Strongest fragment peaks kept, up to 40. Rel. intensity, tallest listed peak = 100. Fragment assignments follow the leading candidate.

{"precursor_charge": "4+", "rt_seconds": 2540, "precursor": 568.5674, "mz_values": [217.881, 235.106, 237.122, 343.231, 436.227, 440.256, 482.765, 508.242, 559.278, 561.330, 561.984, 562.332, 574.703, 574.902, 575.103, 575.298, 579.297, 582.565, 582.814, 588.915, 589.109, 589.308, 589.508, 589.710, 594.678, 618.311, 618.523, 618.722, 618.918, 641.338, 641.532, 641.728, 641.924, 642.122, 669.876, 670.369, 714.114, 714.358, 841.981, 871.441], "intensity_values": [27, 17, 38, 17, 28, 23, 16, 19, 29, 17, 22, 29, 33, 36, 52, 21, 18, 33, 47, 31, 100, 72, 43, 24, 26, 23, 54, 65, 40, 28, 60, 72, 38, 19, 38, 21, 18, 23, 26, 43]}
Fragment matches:
841.981	y15++
594.678	y16+++ +V
589.308	b5+
Peptide call: FNEVVSALKDGKPEVNRQIK
Confidence in the match: 60%
Next best: another sequence or form (confidence 40%)
Neutral mass: 2270.240 Da

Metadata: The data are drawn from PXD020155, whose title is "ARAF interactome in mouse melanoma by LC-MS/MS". Sample organism: Mus musculus. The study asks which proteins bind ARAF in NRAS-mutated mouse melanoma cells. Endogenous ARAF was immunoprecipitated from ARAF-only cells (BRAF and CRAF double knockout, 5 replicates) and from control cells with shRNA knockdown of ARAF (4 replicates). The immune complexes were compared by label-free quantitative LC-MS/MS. Conditions of this sample: strain: NRAS-mutated mouse melanoma cells; material: cultured melanoma cells; medium: HAM F-12 with 10% fetal bovine serum; extract: anti-ARAF immunoprecipitation, on-bead tryptic digest. For digestion, trypsin was used. The fragmentation method was HCD, and the measurements were made on Q Exactive HF-X.